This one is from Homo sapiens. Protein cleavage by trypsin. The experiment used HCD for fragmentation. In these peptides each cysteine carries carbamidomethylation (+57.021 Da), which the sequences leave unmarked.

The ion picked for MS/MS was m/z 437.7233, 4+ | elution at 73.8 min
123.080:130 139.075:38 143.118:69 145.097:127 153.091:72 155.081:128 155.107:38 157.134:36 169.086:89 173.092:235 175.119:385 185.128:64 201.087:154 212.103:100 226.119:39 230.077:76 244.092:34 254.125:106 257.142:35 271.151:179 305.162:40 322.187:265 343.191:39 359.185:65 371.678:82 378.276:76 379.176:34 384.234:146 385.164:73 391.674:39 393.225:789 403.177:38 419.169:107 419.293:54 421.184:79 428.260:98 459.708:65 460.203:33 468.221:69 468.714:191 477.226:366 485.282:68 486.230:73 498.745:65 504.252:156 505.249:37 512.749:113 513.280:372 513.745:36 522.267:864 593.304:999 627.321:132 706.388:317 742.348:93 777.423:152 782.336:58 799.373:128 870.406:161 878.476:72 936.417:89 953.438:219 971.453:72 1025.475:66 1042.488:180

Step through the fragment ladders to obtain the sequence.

The neutral mass calculated from the precursor m/z 437.7233 and charge 4+ is 1746.864 Da.

y ladder, starting at 19.018 for water plus a proton, read from the C-terminus:
y1 175.119: +156.101 = R
y2 322.187: +147.068 = F
y3 393.225: +71.038 = A
y4 522.267: +129.042 = E
y5 593.304: +71.037 = A
y6 706.388: +113.084 = L/I
y7 777.423: +71.035 = A
y8 878.476: +101.053 = T
From the end of the y ladder to the whole peptide (MH+): 869.40 = a gap, left open

In the b series, reading runs from the N-terminus and begins at a proton (1.007):
b2 271.151: +270.144 = a mass that would fit N + R
b3 384.234: +113.083 = L/I
b4 513.280: +129.046 = E
b5 627.321: +114.041 = N
b6 742.348: +115.027 = D
b7 799.373: +57.025 = G
b8 870.406: +71.033 = A
b9 971.453: +101.047 = T
b10 1042.488: +71.035 = A

Putting the steps together: <270.144>LENDGATALAEAFR. This is not a full sequence. Leu and Ile weigh the same, so both are written L.

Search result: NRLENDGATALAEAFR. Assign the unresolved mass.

270.144: NR, 270.144 by calculation
Whole peptide: calculated 1746.865 Da, measured 1746.864.

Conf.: 99%
Fragment annotation: y1 at 175.119; y2 at 322.187; y3 at 393.225; y4 at 522.267; y5 at 593.304; y6 at 706.388; y7 at 777.423; y8 at 878.476; b2 at 271.151; b3 at 384.234; b4 at 513.280; b4^2+ at 257.142; b5 at 627.321; b6 at 742.348; b6^2+ at 371.678; b7 at 799.373; b8 at 870.406; b9 at 971.453; b9^2+ at 486.230; b10 at 1042.488; y2-NH3 at 305.162; y4-H2O at 504.252; b2-NH3 at 254.125; b7-NH3 at 782.336; b7-NH3^2+ at 391.674; b9-H2O at 953.438; b9-H2O^2+ at 477.226; b10-H2O^2+ at 512.749; a4 at 485.282; internal-AT-CO at 145.097; internal-AT-H2O at 155.081; internal-AL-CO at 157.134; internal-AT at 173.092; internal-AL at 185.128; internal-AE at 201.087; internal-ND at 230.077; internal-EN at 244.092